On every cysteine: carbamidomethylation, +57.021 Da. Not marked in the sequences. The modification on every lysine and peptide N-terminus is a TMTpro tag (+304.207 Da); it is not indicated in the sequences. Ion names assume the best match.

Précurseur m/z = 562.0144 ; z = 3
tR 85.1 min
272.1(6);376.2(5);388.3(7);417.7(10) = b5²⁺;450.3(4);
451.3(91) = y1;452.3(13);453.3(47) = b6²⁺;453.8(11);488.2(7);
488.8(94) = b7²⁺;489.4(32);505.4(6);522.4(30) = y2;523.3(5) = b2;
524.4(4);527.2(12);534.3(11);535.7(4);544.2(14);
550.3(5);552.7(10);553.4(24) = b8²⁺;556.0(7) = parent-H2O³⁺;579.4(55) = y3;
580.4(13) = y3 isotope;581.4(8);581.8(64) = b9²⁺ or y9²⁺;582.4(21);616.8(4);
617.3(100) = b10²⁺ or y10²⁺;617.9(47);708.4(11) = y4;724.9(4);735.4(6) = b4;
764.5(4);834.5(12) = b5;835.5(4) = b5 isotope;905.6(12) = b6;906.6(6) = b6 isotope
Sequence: FAIVVAAEGAK
ID confidence: 99%
Modified residues: only the fixed ones | Mass error: -0.2 ppm | Matched intensity: 71% | Bonds covered: 8 of 10 | Residues the ladder does not order: F1-A2, I3-V4

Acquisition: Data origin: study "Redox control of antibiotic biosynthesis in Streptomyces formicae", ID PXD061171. The origin of the sample is Streptomyces formicae. Digested with trypsin. Peptides were fragmented with CID and the spectra were recorded on Orbitrap Eclipse. MS2 resolution: low (0.5 m/z tolerance).